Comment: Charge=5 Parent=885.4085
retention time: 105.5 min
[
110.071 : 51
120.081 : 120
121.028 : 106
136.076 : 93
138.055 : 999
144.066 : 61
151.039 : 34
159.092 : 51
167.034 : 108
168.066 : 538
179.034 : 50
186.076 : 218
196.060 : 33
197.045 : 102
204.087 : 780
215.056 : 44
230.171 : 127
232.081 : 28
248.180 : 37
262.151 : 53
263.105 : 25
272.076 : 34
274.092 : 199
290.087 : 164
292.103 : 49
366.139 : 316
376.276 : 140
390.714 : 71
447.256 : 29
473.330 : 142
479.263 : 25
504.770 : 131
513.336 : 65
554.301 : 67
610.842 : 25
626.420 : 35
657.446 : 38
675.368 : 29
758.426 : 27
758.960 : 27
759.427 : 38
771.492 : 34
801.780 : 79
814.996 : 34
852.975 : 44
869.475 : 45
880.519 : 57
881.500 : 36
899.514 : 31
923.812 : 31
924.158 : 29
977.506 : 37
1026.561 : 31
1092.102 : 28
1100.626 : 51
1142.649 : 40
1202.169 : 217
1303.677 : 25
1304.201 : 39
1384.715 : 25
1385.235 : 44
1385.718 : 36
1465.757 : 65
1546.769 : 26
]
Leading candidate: (+229.16)-GLGFN(+2220.77)LTELAEAEIHK(+229.16) selected as M+2
Estimated probability: 90%
PTMs: a TMT 6/10/11-plex tag on the N-terminus, an N-glycan of composition HexNAc4Hex5NeuAc1NeuGc1 on N5 and a TMT 6/10/11-plex tag on K16; Molecular formula: C178[13C]8H300N28[15N]2O91; Calculated monoisotopic mass: 4419.9979 Da; Share of listed intensity explained: 70%; Bonds covered: 4 of 15; Protein match: Alpha-1-antiproteinase (SERPINA1, P34955); Protein positions: 101-116; Species: Bos taurus; Neutral mass: 4422.006 Da (M+2 peak); Residues whose order the peaks leave open: G1-L9, A10-E13
Fragment ions:
  110.07 Imm-H
  120.08 Imm-F
  138.06 HexNAc fragment oxonium
  144.07 HexNAc fragment oxonium
  168.07 HexNAc-2H2O oxonium
  186.08 HexNAc-H2O oxonium
  204.09 HexNAc oxonium
  230.17 cleaved tag
  274.09 NeuAc-H2O oxonium
  290.09 NeuGc-H2O oxonium
  292.10 NeuAc oxonium
  366.14 HexHexNAc oxonium
  376.28 y1
  513.34 y2
  626.42 y3
  801.78 Y1³⁺
  869.48 Y2³⁺
  977.51 Y4³⁺
  1026.56 y7
  1100.63 Y0²⁺
  1202.17 Y1²⁺
  1303.68 Y2²⁺
  1384.72 Y3²⁺
  1465.76 Y4²⁺
  1546.77 Y5²⁺

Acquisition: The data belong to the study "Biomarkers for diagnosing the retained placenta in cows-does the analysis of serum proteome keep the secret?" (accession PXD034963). The sample originates from Bos taurus. The study asked whether the serum proteome of dairy cows reveals biomarkers of retained placenta. Serum collected 12-24 h after calving from 9 cows with retained placenta and 6 with physiologic puerperium was compared by TMT-labelled LC-MS/MS, with each run holding five samples plus a pooled internal standard. Conditions of this sample: material: serum; time: 12-24 h after calving; mixed groups: retained placenta and physiologic puerperium samples plus pooled internal standard. The enzyme used for digestion was trypsin. The instrument in this experiment was Q Exactive.